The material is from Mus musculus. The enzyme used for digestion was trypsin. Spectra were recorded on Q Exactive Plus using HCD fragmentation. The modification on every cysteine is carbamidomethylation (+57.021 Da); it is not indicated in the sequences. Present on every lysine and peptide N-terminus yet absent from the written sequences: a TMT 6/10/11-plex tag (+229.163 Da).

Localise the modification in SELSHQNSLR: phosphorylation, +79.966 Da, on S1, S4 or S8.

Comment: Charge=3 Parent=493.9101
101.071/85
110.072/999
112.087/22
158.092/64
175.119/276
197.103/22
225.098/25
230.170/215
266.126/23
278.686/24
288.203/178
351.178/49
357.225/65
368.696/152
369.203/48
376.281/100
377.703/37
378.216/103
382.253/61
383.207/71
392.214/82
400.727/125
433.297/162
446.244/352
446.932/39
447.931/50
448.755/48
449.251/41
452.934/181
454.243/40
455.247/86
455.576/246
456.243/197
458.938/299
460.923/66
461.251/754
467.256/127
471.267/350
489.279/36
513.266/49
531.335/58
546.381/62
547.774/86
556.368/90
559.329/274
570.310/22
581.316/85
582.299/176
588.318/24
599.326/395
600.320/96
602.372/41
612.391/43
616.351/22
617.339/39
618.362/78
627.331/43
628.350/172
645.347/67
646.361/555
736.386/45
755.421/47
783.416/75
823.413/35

Putting the modification on S8 matches b5++ at 392.214, b6++ at 456.243 and b4+ at 646.361; putting it on S4 does not. A fit to b2+ at 446.244, b3+ at 559.329 and b4+ at 646.361 is obtained with S8 and not with S1. So it is S8: SELSHQNS[Phospho]LR.

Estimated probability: 99%
Peak identities: 101.071 [immonium Q] | 110.072 [immonium H] | 112.087 [immonium R-NH3] | 158.092 [y1-NH3+] | 175.119 [y1+] | 197.103 [int. SH-CO] | 225.098 [int. SH] | 230.170 [intact tag] | 266.126 [int. HQ] | 288.203 [y2+] | 357.225 [y3-H3PO4+] | 368.696 [y6-H3PO4++] | 383.207 [b5-H2O++] | 392.214 [b5++] | 446.244 [b2+] | 456.243 [b6++] | 461.251 [prec-H3PO4+++] | 471.267 [y4-H3PO4+] | 513.266 [b7++] | 531.335 [a3+] | 547.774 [b8-H3PO4++] | 559.329 [b3+] | 599.326 [y5-H3PO4+] | 618.362 [a4+] | 628.350 [b4-H2O+] | 646.361 [b4+] | 736.386 [y6-H3PO4+] | 755.421 [a5+] | 783.416 [b5+] | 823.413 [y7-H3PO4+]